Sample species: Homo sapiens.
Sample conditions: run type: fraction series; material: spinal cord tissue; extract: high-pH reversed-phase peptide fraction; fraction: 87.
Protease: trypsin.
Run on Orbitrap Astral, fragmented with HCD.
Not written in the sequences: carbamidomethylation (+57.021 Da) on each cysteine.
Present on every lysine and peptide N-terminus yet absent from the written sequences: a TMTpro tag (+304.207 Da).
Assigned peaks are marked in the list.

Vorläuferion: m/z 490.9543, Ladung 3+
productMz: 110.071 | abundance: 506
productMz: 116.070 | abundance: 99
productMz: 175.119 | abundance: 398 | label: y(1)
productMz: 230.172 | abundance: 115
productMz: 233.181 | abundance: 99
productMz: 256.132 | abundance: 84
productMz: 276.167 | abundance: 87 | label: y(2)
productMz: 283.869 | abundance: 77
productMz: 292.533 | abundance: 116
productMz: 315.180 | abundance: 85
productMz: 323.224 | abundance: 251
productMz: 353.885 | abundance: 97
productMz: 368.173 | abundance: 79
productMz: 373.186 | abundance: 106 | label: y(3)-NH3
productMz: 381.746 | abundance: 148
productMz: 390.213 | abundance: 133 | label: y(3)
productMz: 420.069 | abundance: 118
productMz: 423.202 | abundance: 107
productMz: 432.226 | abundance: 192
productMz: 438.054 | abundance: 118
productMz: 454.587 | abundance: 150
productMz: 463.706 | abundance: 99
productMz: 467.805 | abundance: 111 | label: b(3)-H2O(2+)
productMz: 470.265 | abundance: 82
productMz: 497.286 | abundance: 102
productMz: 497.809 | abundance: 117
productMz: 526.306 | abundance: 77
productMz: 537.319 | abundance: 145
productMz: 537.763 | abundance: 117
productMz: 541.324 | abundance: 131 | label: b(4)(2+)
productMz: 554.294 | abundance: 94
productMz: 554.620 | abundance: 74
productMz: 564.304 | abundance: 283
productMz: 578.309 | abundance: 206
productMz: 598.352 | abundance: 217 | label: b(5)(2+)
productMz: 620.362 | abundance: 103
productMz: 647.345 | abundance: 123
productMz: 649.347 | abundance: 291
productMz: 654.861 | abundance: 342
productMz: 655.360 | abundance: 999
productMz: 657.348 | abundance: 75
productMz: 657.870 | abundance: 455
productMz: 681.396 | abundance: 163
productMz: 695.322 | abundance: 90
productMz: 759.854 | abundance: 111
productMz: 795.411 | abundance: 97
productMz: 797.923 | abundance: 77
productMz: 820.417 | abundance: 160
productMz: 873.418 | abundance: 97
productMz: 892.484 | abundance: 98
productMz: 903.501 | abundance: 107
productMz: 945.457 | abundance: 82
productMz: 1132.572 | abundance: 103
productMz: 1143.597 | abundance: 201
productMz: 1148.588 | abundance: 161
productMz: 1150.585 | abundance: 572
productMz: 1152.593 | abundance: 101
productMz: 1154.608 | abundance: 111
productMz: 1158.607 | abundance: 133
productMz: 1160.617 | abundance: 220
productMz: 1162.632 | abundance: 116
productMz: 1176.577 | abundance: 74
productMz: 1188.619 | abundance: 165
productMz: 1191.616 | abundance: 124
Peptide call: NKTENTR
Conf.: very likely, 85%
Other possibilities: another sequence or form - long shot, 15%
Modified residues: only the fixed ones
Elemental formula: C49[13C]14H109N15[15N]4O20
Mass error: -2.5 ppm
Intensity explained: 11%
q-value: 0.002
Protein: Filaggrin (FLG, P20930)
Residues: 186-192
Species: Homo sapiens
Order not shown by the fragments: N1-E4